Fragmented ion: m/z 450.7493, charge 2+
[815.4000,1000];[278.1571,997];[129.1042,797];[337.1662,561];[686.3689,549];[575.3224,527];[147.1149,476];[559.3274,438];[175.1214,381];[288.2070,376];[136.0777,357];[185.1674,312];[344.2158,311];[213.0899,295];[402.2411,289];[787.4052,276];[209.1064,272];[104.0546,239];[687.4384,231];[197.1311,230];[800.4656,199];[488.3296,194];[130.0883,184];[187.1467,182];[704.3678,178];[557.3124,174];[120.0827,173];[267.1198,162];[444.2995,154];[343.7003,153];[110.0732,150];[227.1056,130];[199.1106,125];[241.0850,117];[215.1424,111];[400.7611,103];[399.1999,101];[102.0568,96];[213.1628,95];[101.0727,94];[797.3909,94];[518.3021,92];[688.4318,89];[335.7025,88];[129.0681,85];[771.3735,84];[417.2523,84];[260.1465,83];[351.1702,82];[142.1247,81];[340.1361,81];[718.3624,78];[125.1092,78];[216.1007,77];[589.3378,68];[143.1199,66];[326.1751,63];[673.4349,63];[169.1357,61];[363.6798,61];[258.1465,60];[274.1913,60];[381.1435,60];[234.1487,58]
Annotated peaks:
102.06	imm(E)
169.14	a2
175.12	y1
197.13	b2
288.21	y2
326.18	b3
417.25	y3
518.30	y4
557.31	y5-H2O
575.32	y5
704.37	y6
787.41	y7
Call: LT[-18.0106]EGTELR
Certainty: tentative, 50%
Lower-ranked matches: LTE[-18.0106]GTELR, tentative, 40%
Localization is not certain.
Source protein: Triosephosphate isomerase (tpiA, A0A1D2K0X9); Location: 53-60; Precursor neutral mass: 899.484 Da

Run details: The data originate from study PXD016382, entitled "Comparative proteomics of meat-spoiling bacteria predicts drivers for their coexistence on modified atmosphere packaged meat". Sample conditions: material: bacterial cells; medium: meat simulation medium; time: exponential growth phase. The proteins had been digested by trypsin. Recorded with HCD fragmentation (instrument: Q Exactive HF-X).